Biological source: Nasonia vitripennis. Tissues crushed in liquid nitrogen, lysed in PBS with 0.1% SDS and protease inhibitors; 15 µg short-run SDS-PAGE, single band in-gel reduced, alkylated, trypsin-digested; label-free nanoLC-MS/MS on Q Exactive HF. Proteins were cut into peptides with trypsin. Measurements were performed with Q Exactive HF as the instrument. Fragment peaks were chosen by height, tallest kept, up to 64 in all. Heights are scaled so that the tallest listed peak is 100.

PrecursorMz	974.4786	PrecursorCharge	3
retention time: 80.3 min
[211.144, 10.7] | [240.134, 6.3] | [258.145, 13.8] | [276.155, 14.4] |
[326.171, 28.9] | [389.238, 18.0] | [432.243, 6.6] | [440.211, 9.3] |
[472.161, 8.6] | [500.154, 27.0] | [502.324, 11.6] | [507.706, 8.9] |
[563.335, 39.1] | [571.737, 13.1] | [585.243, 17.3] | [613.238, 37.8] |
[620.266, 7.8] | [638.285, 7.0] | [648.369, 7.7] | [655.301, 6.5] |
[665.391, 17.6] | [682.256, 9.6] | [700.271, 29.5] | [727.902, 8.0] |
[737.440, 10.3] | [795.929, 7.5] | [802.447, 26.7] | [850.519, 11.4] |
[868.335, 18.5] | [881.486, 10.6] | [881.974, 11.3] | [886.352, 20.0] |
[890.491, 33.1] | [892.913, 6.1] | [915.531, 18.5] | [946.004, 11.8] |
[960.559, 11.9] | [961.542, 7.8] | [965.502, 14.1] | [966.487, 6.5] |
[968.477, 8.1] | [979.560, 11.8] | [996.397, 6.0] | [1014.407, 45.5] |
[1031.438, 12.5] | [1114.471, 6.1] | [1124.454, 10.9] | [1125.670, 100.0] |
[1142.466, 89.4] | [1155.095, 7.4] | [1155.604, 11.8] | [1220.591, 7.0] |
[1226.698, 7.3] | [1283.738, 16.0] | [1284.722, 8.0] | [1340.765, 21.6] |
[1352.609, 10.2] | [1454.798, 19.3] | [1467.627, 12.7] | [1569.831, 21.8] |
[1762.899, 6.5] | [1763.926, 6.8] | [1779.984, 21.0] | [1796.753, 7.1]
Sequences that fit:
* DSC[+57.0215]HLSWQQPLDNGGTPILHYIIEK (99%)
PTMs: carbamidomethylation on C3 | Elemental formula: C130H197N35O40S | Share of listed intensity explained: 85% | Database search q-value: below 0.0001 | Observed mass: 2920.414 Da
Fragment annotation:
[211.144, 10.7] "internal PL" | [240.134, 6.3] "?" | [258.145, 13.8] "y2-H2O" | [276.155, 14.4] "y2" |
[326.171, 28.9] "internal PLD" | [389.238, 18.0] "y3" | [432.243, 6.6] "?" | [440.211, 9.3] "internal PLDN" |
[472.161, 8.6] "a4" | [500.154, 27.0] "b4" | [502.324, 11.6] "y4" | [507.706, 8.9] "b8++" |
[563.335, 39.1] "y9++" | [571.737, 13.1] "b9++" | [585.243, 17.3] "a5" | [613.238, 37.8] "b5" |
[620.266, 7.8] "b10++" | [638.285, 7.0] "?" | [648.369, 7.7] "y5-NH3" | [655.301, 6.5] "?" |
[665.391, 17.6] "y5" | [682.256, 9.6] "b6-H2O" | [700.271, 29.5] "b6" | [727.902, 8.0] "y13++" |
[737.440, 10.3] "?" | [795.929, 7.5] "?" | [802.447, 26.7] "y6" | [850.519, 11.4] "?" |
[868.335, 18.5] "b7-H2O" | [881.486, 10.6] "y16-H2O++" | [881.974, 11.3] "y16-NH3++" | [886.352, 20.0] "b7" |
[890.491, 33.1] "y16++" | [892.913, 6.1] "?" | [915.531, 18.5] "y7" | [946.004, 11.8] "y17-NH3++" |
[960.559, 11.9] "?" | [961.542, 7.8] "?" | [965.502, 14.1] "?" | [966.487, 6.5] "?" |
[968.477, 8.1] "parent-H2O+++" | [979.560, 11.8] "?" | [996.397, 6.0] "b8-H2O" | [1014.407, 45.5] "b8" |
[1031.438, 12.5] "?" | [1114.471, 6.1] "a9" | [1124.454, 10.9] "b9-H2O" | [1125.670, 100.0] "y9" |
[1142.466, 89.4] "b9" | [1155.095, 7.4] "y20++" | [1155.604, 11.8] "y20++ iso1" | [1220.591, 7.0] "?" |
[1226.698, 7.3] "y10" | [1283.738, 16.0] "y11" | [1284.722, 8.0] "?" | [1340.765, 21.6] "y12" |
[1352.609, 10.2] "b11" | [1454.798, 19.3] "y13" | [1467.627, 12.7] "b12" | [1569.831, 21.8] "y14" |
[1762.899, 6.5] "?" | [1763.926, 6.8] "?" | [1779.984, 21.0] "y16" | [1796.753, 7.1] "b16"